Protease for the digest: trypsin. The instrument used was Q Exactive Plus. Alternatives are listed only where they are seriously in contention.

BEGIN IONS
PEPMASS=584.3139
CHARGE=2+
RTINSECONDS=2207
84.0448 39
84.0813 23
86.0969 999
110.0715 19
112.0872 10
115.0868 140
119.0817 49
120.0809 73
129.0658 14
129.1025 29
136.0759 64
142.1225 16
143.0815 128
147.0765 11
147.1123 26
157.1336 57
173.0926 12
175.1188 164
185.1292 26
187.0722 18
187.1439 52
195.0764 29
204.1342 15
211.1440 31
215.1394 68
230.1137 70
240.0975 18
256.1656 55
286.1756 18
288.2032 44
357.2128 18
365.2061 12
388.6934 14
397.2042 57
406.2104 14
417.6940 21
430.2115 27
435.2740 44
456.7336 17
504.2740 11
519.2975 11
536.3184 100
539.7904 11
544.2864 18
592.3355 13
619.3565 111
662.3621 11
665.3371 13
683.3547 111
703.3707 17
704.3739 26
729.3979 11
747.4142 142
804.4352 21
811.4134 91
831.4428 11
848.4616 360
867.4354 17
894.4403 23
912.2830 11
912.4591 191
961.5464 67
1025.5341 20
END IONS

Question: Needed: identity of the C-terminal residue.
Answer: Residue: arginine (R).

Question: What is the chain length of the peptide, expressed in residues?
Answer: It contains 10 residues.

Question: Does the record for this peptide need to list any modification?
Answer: Yes. Modification(s): oxidation on M6.

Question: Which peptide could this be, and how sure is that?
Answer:
  AAITQM(+15.99)TFLR, probability 99%

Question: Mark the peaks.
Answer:
* 84.0448 = Q-NH3 immonium
* 86.0969 = L/I immonium
* 112.0872 = R-NH3 immonium
* 115.0868 = a2
* 120.0809 = F immonium
* 143.0815 = b2
* 157.1336 = int. AI-CO
* 175.1188 = y1
* 185.1292 = int. AI
* 187.1439 = int. IT-CO
* 215.1394 = int. IT
* 230.1137 = int. TQ
* 256.1656 = b3
* 286.1756 = int. AIT
* 288.2032 = y2
* 357.2128 = b4
* 397.2042 = y6-H2O++
* 406.2104 = y6++
* 435.2740 = y3
* 456.7336 = y7++
* 504.2740 = y8-H2O++
* 519.2975 = y4-NH3
* 536.3184 = y4
* 539.7904 = y9-H2O++
* 619.3565 = y5-CH4SO
* 683.3547 = y5
* 747.4142 = y6-CH4SO
* 811.4134 = y6
* 848.4616 = y7-CH4SO
* 912.4591 = y7
* 961.5464 = y8-CH4SO